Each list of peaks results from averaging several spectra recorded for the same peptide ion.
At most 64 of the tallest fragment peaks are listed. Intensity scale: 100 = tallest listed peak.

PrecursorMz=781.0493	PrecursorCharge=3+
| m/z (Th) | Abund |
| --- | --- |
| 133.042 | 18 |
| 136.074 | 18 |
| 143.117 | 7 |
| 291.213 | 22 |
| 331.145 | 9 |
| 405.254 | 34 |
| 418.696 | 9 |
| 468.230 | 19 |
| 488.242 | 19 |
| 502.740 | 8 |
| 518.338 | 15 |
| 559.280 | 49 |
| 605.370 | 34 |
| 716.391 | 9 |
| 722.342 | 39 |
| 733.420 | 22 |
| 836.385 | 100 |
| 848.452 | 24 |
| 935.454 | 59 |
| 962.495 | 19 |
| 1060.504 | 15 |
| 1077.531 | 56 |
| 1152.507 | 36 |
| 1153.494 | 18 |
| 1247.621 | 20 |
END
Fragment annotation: y1 291.213, y2 405.254, y3 518.338, y4 605.370, y5 733.420, y6 848.452, y7 962.495, b3 488.242, b4 559.280, b5 722.342, b6 836.385, b7 935.454, b9 1152.507, C(+57.02)GI internal 331.145, imm C(cam) 133.042, imm Y 136.074, b9 iso1 1153.494
Plausible peptides: {"(+144.10)-DIDAYNVC(+57.02)GINNDQSLNK(+144.10)": 0.99}
Elemental formula: C92[13C]6H157N27[15N]2O35S
Calculated monoisotopic mass: 2340.1260 Da
Explained intensity: 79%
Backbone bonds with an ion: 13 of 17
Stretches of unproven order: D1-D3, C8-G9, I10-N11

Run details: The sample was sourced from Plasmodium falciparum. Fragmentation = HCD.